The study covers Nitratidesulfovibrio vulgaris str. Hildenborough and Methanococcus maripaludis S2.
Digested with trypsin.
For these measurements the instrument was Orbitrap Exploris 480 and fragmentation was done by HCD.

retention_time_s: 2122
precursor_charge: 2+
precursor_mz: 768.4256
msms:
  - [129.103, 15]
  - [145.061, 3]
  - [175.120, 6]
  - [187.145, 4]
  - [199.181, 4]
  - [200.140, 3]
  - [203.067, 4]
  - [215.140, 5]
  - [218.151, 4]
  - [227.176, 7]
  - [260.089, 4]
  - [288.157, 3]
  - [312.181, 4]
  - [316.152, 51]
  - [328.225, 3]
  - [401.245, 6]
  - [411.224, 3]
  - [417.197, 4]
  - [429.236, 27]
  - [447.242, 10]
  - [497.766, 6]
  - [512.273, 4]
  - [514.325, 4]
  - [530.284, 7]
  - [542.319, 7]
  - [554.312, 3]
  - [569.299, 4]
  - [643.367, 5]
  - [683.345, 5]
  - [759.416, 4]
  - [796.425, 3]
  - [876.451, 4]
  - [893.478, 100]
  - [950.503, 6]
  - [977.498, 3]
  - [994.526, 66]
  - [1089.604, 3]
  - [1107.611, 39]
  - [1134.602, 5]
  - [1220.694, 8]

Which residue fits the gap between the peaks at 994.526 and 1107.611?
A gap of 113.085 fits leucine or isoleucine (L/I), residue mass 113.084.

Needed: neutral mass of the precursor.
By the relation M = (m/z − 1.00728) × 2, M is 1534.837 Da.

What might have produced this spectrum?
SDLLLTPLNAWHR, 0.99

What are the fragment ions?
[(175.120, "y1"), (187.145, "internal LT-28"), (199.181, "internal LL-28"), (203.067, "b2"), (215.140, "internal LT"), (227.176, "internal LL"), (288.157, "a3"), (312.181, "y2"), (316.152, "b3"), (328.225, "internal LLT"), (411.224, "b4-18"), (429.236, "b4"), (447.242, "y7(2+)"), (497.766, "y8(2+)"), (514.325, "a5"), (542.319, "b5"), (554.312, "y9(2+)"), (569.299, "y4"), (643.367, "b6"), (683.345, "y5"), (759.416, "p-18(2+)"), (796.425, "y6"), (876.451, "y7-17"), (893.478, "y7"), (977.498, "y8-17"), (994.526, "y8"), (1089.604, "y9-18"), (1107.611, "y9"), (1220.694, "y10")]

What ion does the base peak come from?
m/z 893.478: y7, the last 7 residues (PLNAWHR), charge 1+.

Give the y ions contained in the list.
y1, y2, y4, y5, y6, y7, y8, y9 and y10.